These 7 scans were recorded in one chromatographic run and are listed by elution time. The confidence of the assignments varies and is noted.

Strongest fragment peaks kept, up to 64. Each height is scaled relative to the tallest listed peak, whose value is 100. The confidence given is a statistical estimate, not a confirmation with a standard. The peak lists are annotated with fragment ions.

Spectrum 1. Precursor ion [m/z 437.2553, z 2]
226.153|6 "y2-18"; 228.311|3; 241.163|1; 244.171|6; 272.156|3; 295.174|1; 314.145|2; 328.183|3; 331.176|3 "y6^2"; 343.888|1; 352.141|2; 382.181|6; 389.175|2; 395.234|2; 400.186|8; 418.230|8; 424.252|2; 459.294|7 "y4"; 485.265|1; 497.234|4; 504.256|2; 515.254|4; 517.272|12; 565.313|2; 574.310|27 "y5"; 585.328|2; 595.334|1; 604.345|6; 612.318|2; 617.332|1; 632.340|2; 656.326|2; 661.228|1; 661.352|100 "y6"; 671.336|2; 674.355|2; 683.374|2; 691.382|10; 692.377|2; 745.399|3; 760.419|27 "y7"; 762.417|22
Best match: LVSDSKPK
Assignment confidence: 0.70
Next best: IVSDSKPK - 0.30
Neutral mass: 872.496 Da

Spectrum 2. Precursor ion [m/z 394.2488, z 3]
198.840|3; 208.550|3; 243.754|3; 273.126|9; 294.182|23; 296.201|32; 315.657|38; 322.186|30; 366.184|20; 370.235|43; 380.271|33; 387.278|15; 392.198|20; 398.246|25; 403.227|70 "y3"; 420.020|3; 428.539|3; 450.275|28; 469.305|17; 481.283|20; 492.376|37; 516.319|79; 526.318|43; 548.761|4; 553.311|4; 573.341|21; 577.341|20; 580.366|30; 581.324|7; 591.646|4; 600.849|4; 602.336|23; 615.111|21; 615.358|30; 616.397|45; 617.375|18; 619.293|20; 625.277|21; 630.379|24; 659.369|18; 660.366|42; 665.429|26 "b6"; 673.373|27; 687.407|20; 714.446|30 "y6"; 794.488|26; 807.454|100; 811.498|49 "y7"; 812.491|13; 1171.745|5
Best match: LQKPVVLIDR
Assignment confidence: 0.90
Modifications: none
Precursor mass error: -7.9 ppm
Bond coverage: 4 of 9
Neutral mass: 1179.725 Da

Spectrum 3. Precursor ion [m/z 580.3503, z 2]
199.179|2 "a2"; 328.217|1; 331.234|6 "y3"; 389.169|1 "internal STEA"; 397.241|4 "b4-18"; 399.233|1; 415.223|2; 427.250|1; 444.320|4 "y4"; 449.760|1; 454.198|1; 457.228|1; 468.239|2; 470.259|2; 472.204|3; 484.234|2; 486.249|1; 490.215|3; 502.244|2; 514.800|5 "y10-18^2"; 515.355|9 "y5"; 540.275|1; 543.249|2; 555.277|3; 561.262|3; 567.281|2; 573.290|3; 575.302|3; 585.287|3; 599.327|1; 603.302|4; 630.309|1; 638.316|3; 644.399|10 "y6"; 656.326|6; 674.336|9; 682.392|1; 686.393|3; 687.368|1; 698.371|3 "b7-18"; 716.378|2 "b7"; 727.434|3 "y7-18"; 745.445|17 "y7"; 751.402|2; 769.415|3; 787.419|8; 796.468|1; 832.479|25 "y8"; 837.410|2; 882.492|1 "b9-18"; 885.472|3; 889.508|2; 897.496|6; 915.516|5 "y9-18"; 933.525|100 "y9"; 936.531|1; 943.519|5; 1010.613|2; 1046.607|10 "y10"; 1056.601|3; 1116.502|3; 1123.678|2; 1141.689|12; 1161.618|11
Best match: IITSTEALALK
Assignment confidence: 0.99
Modifications: none
Precursor mass error: +0.0 ppm
Bond coverage: 8 of 10
Neutral mass: 1158.686 Da

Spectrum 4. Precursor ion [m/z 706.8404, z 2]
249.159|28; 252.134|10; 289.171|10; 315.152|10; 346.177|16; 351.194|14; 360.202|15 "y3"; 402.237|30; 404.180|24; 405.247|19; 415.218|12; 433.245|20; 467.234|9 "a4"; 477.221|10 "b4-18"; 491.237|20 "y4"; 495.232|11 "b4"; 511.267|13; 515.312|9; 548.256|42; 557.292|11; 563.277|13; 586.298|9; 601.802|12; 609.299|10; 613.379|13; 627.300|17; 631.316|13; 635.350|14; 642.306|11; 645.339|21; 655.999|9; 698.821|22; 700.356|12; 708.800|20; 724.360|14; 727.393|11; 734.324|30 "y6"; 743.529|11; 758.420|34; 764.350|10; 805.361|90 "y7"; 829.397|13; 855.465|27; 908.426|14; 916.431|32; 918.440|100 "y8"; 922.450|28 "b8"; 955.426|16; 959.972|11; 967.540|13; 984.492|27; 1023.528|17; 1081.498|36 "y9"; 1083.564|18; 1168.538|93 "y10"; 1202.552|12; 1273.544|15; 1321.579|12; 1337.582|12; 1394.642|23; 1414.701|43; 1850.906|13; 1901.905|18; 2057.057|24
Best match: MISYLANEMNAR
Assignment confidence: 0.99
Modifications: none
Precursor mass error: +5.3 ppm
Bond coverage: 7 of 11
Neutral mass: 1411.666 Da

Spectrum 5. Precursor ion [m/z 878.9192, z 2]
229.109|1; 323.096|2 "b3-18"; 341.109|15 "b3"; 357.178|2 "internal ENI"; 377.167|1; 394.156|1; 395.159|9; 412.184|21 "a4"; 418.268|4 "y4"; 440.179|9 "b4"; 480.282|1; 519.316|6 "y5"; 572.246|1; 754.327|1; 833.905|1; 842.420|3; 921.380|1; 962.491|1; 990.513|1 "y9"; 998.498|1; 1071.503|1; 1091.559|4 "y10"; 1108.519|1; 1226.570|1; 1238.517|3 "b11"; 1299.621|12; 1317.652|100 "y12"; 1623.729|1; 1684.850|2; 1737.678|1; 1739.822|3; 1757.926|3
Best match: (pyro)-QDNVPETDENITGLTK
Assignment confidence: 0.90
Modifications: cyclisation to pyroglutamate on the N-terminus
Precursor mass error: +4.3 ppm
Bond coverage: 6 of 15
Neutral mass: 1755.824 Da

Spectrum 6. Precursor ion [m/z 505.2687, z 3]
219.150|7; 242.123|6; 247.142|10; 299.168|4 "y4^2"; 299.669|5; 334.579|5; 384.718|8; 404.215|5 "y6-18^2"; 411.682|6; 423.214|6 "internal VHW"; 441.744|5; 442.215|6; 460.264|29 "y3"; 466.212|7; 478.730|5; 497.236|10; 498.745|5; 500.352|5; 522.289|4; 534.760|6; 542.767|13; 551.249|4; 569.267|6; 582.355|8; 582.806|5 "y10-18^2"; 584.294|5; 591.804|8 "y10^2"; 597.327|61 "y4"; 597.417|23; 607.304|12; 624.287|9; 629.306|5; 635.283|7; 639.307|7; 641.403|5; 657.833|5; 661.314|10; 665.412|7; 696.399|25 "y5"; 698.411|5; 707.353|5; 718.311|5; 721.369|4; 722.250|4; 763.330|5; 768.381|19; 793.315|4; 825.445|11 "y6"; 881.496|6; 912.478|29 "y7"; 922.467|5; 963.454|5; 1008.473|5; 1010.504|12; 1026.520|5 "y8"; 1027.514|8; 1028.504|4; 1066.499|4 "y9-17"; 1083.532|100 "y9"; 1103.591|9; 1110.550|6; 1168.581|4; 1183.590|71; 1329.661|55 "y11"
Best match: ALFVGNSEVHWVR
Assignment confidence: 0.99
Modifications: none
Precursor mass error: +0.3 ppm
Bond coverage: 9 of 12
Neutral mass: 1512.784 Da

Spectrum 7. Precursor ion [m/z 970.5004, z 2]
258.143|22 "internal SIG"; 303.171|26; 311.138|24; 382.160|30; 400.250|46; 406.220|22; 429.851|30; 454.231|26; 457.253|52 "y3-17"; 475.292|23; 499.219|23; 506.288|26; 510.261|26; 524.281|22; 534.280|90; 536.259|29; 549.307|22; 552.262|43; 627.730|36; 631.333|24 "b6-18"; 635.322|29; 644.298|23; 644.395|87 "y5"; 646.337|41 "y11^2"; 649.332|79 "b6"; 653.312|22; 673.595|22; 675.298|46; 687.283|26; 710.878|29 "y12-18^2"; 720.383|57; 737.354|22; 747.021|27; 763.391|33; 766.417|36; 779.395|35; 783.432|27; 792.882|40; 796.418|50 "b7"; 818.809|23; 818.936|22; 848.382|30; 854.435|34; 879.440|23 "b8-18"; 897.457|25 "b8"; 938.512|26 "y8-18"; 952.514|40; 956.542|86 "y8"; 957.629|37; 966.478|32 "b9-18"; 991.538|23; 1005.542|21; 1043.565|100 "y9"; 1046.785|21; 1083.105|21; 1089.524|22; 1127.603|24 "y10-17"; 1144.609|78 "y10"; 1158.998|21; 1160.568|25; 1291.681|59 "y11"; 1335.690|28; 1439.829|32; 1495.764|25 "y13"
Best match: MLSIGFFTSPSQAVIWR
Assignment confidence: 0.90
Modifications: none
Precursor mass error: -8.4 ppm
Bond coverage: 6 of 16
Neutral mass: 1938.986 Da

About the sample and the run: Taxon: Flavobacterium johnsoniae. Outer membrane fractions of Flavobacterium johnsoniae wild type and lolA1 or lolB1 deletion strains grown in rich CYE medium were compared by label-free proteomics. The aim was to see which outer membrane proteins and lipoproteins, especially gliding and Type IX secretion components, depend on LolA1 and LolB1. Proteins were cut into peptides with trypsin. Instrument: timsTOF Pro.